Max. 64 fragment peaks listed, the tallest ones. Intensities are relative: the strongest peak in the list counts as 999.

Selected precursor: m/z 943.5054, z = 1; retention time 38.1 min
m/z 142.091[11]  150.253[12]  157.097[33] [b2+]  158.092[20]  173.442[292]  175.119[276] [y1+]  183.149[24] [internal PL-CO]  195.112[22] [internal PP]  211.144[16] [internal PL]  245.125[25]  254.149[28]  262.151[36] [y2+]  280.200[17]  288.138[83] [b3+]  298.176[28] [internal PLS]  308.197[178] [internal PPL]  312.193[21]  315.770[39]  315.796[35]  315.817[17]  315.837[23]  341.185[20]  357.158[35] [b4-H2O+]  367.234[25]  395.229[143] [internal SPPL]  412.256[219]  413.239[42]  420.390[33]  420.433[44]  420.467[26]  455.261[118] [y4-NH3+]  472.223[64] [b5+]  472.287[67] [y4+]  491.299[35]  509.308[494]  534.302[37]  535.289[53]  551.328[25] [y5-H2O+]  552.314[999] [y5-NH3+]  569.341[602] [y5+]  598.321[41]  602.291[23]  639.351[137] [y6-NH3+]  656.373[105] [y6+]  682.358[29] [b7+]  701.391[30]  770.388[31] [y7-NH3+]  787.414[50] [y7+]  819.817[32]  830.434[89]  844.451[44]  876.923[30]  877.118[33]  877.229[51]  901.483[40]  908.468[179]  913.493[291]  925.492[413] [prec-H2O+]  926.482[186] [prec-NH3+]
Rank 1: GVMSPPLSR
Certainty: very strong, 99%
Molecular formula: C40H70N12O12S
Precursor mass error: +2.6 ppm
Explained intensity: 60%
Bonds covered: 6 of 8
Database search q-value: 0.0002
Source protein: Sterol regulatory element-binding protein 2 (SREBF2, Q12772)
Protein positions: 852-860
Precursor neutral mass: 942.498 Da
Residues whose order the peaks leave open: G1-V2, P6-L7

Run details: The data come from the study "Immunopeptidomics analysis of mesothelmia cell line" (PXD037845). Origin (species): Homo sapiens. The peptides went into the measurement without being digested by a protease. Note that the instrument was Orbitrap Fusion.